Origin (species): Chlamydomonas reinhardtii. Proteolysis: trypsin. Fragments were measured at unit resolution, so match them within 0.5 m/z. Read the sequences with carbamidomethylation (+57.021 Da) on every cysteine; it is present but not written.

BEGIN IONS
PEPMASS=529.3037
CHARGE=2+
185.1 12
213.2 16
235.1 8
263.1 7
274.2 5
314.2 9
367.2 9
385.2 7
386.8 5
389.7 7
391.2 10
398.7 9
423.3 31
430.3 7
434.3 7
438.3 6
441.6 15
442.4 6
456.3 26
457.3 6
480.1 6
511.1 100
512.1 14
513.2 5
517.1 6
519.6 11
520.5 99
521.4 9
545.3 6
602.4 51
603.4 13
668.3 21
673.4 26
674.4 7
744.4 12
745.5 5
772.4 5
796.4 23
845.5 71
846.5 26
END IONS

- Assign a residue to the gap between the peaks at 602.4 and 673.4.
  Measured gap 71.0 versus residue mass 71.0: a match to alanine (A).

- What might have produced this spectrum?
  VITAAGDGVVR (firm, 99%)

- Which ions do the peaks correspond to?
  - 185.1: a2
- 213.2: b2
- 274.2: y2
- 314.2: b3
- 367.2: b4-H2O
- 385.2: b4
- 423.3: y9^2
- 430.3: y4
- 438.3: b5-H2O
- 456.3: b5
- 457.3: b5 isotope
- 520.5: precursor-H2O^2
- 545.3: y5
- 602.4: y6
- 603.4: y6 isotope
- 673.4: y7
- 674.4: y7 isotope
- 744.4: y8
- 745.5: y8 isotope
- 845.5: y9
- 846.5: y9 isotope

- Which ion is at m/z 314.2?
  m/z 314.2 represents b3, namely the first 3 residues (VIT), charge 1+.